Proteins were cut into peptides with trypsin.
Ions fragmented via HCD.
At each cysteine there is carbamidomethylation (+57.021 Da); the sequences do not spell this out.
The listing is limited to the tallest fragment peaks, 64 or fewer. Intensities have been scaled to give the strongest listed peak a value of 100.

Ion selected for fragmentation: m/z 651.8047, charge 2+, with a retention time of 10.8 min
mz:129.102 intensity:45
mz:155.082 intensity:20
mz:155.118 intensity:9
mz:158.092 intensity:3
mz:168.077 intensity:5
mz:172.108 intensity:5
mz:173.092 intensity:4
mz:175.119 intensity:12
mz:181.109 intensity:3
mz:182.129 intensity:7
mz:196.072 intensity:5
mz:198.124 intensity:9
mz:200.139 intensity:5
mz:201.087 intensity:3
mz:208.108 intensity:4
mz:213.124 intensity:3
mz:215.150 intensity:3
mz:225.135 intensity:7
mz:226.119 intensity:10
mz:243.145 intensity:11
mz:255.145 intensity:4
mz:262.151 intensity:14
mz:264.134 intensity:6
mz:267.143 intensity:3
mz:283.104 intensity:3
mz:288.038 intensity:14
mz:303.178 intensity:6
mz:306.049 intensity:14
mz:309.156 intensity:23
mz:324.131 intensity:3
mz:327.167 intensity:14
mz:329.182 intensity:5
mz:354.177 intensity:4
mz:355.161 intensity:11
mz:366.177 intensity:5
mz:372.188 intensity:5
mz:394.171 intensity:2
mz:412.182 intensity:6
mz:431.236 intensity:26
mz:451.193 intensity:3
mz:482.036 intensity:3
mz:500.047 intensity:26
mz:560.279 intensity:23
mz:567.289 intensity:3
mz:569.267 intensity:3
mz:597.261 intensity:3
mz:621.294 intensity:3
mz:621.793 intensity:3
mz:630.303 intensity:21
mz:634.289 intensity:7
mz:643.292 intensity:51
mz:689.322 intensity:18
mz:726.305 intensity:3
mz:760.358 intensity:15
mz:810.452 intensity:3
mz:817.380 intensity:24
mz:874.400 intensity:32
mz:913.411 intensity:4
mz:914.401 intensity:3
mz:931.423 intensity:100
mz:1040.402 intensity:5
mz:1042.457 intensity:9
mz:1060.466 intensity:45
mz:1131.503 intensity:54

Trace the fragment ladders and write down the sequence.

A precursor at m/z 651.8047 with charge 2+ means a neutral mass of 1301.595 Da.

y series, read from the C-terminus, starting from water plus a proton (19.018):
y1 175.119: +156.101 = R
y? 303.178: +128.059 = a gap that fits Q, or A + G (order open)
y? 431.236: +128.058 = a gap that fits Q, or A + G (order open)
y? 560.279: +129.043 = E
y? 689.322: +129.043 = E
y? 760.358: +71.036 = A
y? 817.380: +57.022 = G
y? 874.400: +57.020 = G
y? 931.423: +57.023 = G
y? 1060.466: +129.043 = E
y? 1131.503: +71.037 = A
MH+ - last y ion: 171.10 = K with the terminal +43.01

b series, N-terminal end first, starting from the mass of a proton (1.007):
b1 172.108: +171.101 = K with the terminal +43.01
b2 243.145: +71.037 = A
b3 372.188: +129.043 = E

These singly charged ions give only part of the sequence: (+43.01)-KAEGGGAEE<128.058><128.059>R.

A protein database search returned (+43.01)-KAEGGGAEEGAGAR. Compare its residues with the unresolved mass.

128.058: GA, 128.059 by calculation
128.059: GA, 128.059 by calculation
Its calculated mass is 1301.596 Da, and the precursor gives 1301.595.

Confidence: 0.99
What each peak is: 158.092 = y(1)-NH3; 172.108 = b(1); 173.092 = internal-AE-CO; 175.119 = y(1); 201.087 = internal-AE; 215.150 = a(2); 225.135 = b(2)-H2O; 226.119 = b(2)-NH3; 243.145 = b(2); 303.178 = y(3); 354.177 = b(3)-H2O; 355.161 = b(3)-NH3; 372.188 = b(3); 412.182 = b(4)-NH3; 431.236 = y(5); 560.279 = y(6); 597.261 = b(7)-NH3; 643.292 = parent-NH3^2; 689.322 = y(7); 726.305 = b(8)-NH3; 760.358 = y(8); 817.380 = y(9); 874.400 = y(10); 913.411 = y(11)-H2O; 914.401 = y(11)-NH3; 931.423 = y(11); 1042.457 = y(12)-H2O; 1060.466 = y(12); 1131.503 = y(13)